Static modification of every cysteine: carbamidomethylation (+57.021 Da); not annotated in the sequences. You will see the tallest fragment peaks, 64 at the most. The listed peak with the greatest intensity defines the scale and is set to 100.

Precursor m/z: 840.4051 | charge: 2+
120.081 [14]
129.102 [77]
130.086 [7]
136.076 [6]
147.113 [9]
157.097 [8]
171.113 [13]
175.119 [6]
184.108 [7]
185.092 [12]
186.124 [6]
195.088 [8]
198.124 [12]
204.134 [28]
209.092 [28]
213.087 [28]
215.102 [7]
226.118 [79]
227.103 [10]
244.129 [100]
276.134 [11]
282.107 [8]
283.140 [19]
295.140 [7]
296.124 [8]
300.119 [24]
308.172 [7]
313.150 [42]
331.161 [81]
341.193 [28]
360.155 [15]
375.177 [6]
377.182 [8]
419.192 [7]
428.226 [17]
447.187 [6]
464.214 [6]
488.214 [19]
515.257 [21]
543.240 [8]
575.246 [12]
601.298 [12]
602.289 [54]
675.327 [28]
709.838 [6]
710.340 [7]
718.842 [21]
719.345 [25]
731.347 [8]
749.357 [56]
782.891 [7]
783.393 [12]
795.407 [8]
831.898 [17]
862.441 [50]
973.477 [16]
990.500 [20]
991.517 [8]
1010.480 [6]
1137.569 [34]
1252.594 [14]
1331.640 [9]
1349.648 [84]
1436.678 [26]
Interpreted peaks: y1 +K = 147.113, y2 +G = 204.134, y3 +H = 341.193, y4 +S = 428.226, y5 +S = 515.257, y6 +S = 602.289, y7 +F = 749.357, y8 +L = 862.441, y9 +Q = 990.500, y10 +F = 1137.569, y12 +PD = 1349.648, y12++ = 675.327, y13 +S = 1436.678, y13++ = 718.842, y14++ +K = 782.891, b2 +DK = 244.129, b3 +S = 331.161, b5 +PD = 543.240, b11 = 1252.594, y1-H2O = 129.102, y1-NH3 = 130.086, y2-H2O = 186.124, y7-H2O = 731.347, y9-NH3 = 973.477, y12-H2O = 1331.640, y13-H2O++ = 709.838, b2-H2O = 226.118, b2-NH3 = 227.103, b3-H2O = 313.150, prec-NH3++ = 831.898, SP-CO internal = 157.097, SP internal = 185.092, HG internal = 195.088, PD internal = 213.087, FQ internal = 276.134, SPD-H2O internal = 282.107, SPD internal = 300.119, PDF internal = 360.155, SPDF internal = 447.187, PDFQ internal = 488.214, PDFQL internal = 601.298, Imm-F = 120.081, y13-H2O++ isotope = 710.340, y13++ isotope = 719.345, y14++ isotope = 783.393
Best candidate: DKSPDFQLFSSSHGK (very high, 99%)
Modified residues: none
Precursor error: +0.3 ppm
Intensity explained: 87%
Bonds covered: 13 of 14
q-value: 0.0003
Neutral mass: 1678.796 Da

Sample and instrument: The protein sample was treated with trypsin for digestion. Spectra were acquired by HCD fragmentation; the instrument was Q Exactive.